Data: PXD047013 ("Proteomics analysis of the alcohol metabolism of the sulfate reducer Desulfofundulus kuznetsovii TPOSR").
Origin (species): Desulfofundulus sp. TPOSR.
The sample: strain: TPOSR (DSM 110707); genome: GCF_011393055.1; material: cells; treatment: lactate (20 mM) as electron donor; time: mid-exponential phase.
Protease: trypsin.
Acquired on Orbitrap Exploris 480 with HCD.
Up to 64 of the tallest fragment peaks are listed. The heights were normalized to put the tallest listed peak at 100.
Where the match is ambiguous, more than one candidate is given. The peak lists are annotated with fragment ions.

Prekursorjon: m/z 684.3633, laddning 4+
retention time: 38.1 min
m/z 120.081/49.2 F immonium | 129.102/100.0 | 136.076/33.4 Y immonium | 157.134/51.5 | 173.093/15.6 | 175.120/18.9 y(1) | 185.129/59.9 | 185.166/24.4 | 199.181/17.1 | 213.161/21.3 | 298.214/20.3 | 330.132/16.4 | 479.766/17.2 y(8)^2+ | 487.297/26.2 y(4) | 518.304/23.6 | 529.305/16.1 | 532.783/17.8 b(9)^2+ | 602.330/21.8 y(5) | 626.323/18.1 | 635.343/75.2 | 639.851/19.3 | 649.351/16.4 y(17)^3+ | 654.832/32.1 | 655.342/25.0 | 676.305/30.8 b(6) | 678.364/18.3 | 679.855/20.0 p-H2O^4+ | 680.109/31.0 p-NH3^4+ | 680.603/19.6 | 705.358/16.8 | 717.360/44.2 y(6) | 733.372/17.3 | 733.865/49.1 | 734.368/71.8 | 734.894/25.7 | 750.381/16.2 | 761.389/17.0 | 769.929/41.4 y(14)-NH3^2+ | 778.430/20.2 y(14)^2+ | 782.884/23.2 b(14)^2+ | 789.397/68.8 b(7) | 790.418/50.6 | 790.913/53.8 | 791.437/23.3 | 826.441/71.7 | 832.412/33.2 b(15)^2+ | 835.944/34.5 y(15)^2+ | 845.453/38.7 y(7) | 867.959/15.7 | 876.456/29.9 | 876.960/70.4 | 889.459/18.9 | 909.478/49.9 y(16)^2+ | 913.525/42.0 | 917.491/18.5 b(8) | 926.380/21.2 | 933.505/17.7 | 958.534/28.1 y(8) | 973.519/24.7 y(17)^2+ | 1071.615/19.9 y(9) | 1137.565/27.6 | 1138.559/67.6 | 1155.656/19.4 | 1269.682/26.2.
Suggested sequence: RPDGSYIKFDENAAVIIKDDKSPR
Match confidence: 99%
Error: +5.7 ppm
Cleavages seen: 13 of 23
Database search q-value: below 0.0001
Order taken from the database: R1-Y6, E11-A14, K21-P23